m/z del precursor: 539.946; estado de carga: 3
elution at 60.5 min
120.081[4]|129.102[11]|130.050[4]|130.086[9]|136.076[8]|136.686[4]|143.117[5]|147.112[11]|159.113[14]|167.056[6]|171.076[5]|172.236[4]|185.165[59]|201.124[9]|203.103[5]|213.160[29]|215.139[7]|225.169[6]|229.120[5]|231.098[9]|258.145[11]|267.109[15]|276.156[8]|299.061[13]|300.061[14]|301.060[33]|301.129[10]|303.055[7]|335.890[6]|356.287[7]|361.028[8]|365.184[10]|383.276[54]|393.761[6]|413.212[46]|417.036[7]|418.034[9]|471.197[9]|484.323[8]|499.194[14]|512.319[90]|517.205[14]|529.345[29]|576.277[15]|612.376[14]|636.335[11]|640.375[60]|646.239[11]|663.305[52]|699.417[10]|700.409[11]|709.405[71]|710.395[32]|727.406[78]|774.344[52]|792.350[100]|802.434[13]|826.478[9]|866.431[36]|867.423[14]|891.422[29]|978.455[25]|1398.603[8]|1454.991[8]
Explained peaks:
- 147.112: y1
- 276.156: y2
- 413.212: y3
- 576.277: y4
- 663.305: y5
- 792.350: y6
- 891.422: y7
- 978.455: y8
- 383.276: b3
- 512.319: b4
- 640.375: b5
- 727.406: b6
- 826.478: b7
- 129.102: y1-H2O
- 130.086: y1-NH3
- 258.145: y2-H2O
- 774.344: y6-H2O
- 709.405: b6-H2O
- 484.323: a4
- 699.417: a6
- 201.124: internal VE-CO
- 229.120: internal VE
- 267.109: internal HE
- 301.129: internal YH
- 517.205: internal ESYH
- 136.076: imm. Y
Plausible peptides:
  RLLEQSVESYHEK (confidence 99%)
PTMs: none | Formula: C70H112N20O24 | Theoretical neutral mass: 1616.8158 Da | Backbone bonds with an ion: 10 of 12 | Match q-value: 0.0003 | Observed mass: 1616.816 Da

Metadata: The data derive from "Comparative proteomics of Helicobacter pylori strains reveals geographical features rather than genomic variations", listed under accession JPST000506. Enzyme: trypsin.